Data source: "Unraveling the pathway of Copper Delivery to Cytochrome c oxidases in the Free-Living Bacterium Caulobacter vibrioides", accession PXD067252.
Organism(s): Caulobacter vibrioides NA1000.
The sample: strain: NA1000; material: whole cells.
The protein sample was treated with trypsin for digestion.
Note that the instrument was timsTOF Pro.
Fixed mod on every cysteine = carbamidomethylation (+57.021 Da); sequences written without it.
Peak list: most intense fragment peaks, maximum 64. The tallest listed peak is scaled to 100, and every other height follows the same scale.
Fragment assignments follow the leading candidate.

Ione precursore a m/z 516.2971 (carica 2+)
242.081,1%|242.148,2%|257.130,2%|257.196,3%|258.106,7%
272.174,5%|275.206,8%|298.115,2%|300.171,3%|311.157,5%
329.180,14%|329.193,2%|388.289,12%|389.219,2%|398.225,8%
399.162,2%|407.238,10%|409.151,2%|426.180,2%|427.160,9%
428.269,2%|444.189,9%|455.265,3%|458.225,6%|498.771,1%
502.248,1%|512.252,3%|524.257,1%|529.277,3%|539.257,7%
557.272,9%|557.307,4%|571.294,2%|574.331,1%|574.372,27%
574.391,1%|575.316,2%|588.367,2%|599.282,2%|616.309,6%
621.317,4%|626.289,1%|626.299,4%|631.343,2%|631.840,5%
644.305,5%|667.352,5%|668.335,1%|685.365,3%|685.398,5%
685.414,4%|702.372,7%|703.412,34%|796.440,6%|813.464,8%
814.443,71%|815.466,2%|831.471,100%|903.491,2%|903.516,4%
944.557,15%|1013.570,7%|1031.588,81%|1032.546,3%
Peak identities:
242.148 → int IQ
257.196 → y2-H2O
258.106 → int QE
272.174 → int WL-CO
275.206 → y2
300.171 → int WL
329.180 → b3
388.289 → y3
407.238 → y6-H2O(2+)
426.180 → int QEW-H2O
444.189 → int QEW
458.225 → b4
557.272 → int IQEW
557.307 → int EWLK
574.372 → y4
616.309 → a5
626.289 → b5-H2O
644.305 → b5
685.398 → y5-H2O
703.412 → y5
813.464 → y6-H2O
814.443 → y6-NH3
831.471 → y6
944.557 → y7
1031.588 → precursor
Ranked matches:
- SIQEWLKK (99%)
Chemical formula: C48H78N12O13; Monoisotopic mass: 1030.5811 Da; Precursor error: -1.4 ppm; Protein match: Small ribosomal subunit protein bS16 (rpsP, B8GVS9); Location: 57-64; Species: Caulobacter vibrioides